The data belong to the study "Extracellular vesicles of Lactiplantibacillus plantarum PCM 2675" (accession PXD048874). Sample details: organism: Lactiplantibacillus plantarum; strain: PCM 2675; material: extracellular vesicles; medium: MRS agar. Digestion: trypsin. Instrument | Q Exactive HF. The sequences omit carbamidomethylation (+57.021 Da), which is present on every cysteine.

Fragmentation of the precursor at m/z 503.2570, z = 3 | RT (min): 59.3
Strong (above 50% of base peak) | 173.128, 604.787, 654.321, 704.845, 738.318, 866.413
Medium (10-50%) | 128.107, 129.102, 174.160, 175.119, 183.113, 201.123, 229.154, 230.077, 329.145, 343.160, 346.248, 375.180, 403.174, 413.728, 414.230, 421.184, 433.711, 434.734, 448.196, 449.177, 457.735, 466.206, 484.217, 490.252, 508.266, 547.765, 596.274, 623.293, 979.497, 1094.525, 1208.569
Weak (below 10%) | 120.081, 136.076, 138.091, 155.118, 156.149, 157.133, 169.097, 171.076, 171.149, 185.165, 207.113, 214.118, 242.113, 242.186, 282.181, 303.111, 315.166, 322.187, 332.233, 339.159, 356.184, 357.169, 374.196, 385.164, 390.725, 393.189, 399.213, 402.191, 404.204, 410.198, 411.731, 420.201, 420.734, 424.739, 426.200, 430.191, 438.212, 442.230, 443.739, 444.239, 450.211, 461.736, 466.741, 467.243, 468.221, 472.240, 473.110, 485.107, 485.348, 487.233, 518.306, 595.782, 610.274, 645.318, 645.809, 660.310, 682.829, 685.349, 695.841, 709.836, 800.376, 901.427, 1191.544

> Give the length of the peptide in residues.
12 residues long.

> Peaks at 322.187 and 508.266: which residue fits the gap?
Here the gap is 186.079, a match for tryptophan (W) with its residue mass of 186.079.

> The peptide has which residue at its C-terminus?
Arginine, written R.

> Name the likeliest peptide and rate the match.
#1 VTVNDLKDDWFR [very high]

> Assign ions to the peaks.
- F immonium, 120.081
- a2, 173.128
- y1, 175.119
- b2-H2O, 183.113
- b2, 201.123
- internal VN, 214.118
- internal ND, 230.077
- internal LK, 242.186
- b3-H2O, 282.181
- internal TVN, 315.166
- y2, 322.187
- internal VND, 329.145
- internal NDL, 343.160
- b4, 414.230
- internal TVND, 430.191
- y6(2+), 433.711
- internal VNDL, 442.230
- internal DLKD, 472.240
- y7(2+), 490.252
- y3, 508.266
- y8(2+), 547.765
- y9-H2O(2+), 595.782
- y9-NH3(2+), 596.274
- y9(2+), 604.787
- y4, 623.293
- y10-H2O(2+), 645.318
- y10-NH3(2+), 645.809
- y10(2+), 654.321
- y11-H2O(2+), 695.841
- y11(2+), 704.845
- y5, 738.318
- y6, 866.413
- y7, 979.497
- y8, 1094.525
- y9-NH3, 1191.544
- y9, 1208.569

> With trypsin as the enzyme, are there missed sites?
Cleavage did not occur after K7; the total is 1.

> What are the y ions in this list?
y1, y2, y3, y4, y5, y6, y7, y8, y9, y10 and y11.

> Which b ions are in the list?
b2 and b4.

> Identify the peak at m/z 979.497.
That peak, m/z 979.497, is y7: the last 7 residues (LKDDWFR), charge 1+.